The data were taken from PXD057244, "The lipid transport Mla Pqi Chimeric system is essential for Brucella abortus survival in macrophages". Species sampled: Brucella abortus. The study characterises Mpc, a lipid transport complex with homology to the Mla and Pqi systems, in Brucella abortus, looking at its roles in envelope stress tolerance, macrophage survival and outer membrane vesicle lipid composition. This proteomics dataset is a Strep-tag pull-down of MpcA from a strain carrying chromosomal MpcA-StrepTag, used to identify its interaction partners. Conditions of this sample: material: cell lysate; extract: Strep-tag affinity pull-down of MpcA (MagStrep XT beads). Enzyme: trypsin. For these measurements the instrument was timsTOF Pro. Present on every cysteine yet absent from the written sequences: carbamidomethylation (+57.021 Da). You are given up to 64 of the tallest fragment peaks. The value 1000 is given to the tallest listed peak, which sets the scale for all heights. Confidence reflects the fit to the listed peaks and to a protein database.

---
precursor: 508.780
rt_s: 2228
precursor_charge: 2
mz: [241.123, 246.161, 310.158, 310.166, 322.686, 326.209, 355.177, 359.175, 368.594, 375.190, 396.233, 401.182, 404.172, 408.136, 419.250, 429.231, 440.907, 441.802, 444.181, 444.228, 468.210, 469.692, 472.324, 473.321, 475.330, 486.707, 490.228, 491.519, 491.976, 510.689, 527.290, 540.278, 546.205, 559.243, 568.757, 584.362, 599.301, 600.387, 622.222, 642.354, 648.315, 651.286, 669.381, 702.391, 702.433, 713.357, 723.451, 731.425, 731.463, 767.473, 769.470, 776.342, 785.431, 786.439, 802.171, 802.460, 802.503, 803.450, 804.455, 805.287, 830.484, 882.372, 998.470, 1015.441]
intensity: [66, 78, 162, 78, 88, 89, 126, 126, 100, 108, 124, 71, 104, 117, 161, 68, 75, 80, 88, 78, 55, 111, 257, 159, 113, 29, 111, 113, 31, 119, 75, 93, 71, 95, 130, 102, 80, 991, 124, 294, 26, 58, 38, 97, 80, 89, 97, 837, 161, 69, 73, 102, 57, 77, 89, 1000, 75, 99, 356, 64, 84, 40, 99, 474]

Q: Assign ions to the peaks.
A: y2 +AR = 246.16 | y4 +LL = 472.32 | y5 +Q = 600.39 | y6 +M = 731.43 | y7 +A = 802.46 | y7-NH3 = 785.43 | int. AMQL = 444.23

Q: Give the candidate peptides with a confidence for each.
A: DVAMQLLAR
ID confidence: 0.99

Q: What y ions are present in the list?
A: y2, y4, y5, y6 and y7.